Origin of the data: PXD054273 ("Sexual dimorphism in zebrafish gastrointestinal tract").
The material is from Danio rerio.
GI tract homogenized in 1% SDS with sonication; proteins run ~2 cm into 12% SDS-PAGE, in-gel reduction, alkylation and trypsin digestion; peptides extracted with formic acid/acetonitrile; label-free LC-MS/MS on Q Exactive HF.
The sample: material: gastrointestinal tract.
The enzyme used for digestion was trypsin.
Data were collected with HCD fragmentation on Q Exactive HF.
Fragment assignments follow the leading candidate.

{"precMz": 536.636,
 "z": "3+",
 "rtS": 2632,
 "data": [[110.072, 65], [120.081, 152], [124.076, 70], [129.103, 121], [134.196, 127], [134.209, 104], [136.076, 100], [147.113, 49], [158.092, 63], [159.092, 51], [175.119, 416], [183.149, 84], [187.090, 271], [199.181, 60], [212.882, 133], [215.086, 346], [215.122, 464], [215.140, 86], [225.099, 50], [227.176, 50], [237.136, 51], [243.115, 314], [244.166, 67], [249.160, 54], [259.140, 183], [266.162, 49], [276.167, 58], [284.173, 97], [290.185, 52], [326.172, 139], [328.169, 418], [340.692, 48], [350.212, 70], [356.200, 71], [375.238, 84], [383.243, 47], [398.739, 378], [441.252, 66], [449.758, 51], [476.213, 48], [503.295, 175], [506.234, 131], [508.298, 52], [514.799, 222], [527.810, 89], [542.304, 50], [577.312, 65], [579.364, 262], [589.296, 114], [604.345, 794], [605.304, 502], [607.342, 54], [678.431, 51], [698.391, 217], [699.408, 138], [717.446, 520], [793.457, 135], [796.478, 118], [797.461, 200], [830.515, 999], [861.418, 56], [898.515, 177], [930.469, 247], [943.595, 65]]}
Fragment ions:
147.11  y1
284.17  y2
383.24  y3
579.36  y5
290.19  y5^2
678.43  y6
793.46  y7
506.23  b3
605.30  b4
930.47  b7
129.10  y1-H2O
266.16  y2-H2O
577.31  a4
110.07  imm. H
136.08  imm. Y
Likeliest peptide: RYE(cam)VPIDVPVVHK, 50%; or (cam)-RYEVPIDVPVVHK, 20%; or anything else, 30%
The doubt is over which residue is modified.